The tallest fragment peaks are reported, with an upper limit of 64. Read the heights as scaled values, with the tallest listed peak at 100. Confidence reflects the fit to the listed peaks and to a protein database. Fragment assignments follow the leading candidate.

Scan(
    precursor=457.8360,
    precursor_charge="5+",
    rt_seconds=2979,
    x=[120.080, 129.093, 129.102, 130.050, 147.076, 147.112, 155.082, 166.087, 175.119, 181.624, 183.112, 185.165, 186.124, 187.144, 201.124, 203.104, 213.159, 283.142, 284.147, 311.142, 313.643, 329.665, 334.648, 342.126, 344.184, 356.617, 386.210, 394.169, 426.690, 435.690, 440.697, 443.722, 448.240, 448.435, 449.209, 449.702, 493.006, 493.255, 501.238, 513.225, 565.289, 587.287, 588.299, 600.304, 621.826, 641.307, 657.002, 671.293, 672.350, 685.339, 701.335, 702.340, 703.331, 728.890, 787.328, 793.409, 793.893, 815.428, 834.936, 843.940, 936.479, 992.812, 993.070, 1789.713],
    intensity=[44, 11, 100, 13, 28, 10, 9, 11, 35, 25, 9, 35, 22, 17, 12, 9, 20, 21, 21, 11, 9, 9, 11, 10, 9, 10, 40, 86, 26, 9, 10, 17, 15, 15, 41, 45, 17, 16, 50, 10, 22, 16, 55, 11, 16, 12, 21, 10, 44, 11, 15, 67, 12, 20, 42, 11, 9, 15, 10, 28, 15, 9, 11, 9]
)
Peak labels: 501.238 y8++, 672.350 y11++, 386.210 y6++, 175.119 y1+, 843.940 y14++, 565.289 y9++, 657.002 y17+++, 283.142 PGQ internal, 728.890 y12++, 443.722 y7++, 621.826 y10++, 936.479 y16++, 641.307 y5-NH3+, 793.409 y13++, 834.936 y14-H2O++, 329.665 y5++, 344.184 TEI internal
Call: MGKPGQTEITLKDDLPDRDR - 99%
Molecular formula: C95H161N29O34S | Monoisotopic mass: 2284.1481 Da | Error: -2.0 ppm | Observed mass: 2284.144 Da | Stretches of unproven order: M1-K3, G5-Q6, P16-D19

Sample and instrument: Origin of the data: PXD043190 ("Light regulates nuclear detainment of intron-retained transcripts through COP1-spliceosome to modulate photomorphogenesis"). Taxonomy: Arabidopsis thaliana. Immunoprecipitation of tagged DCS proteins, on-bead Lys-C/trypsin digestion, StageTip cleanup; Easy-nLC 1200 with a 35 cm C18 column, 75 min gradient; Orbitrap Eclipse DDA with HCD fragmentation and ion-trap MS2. Recorded for this sample: genotype: DCS2 overexpression (YFP tag); treatment: immunoprecipitation bait DCS2 (YFP tag). For digestion, trypsin was used. Fragmentation method: HCD.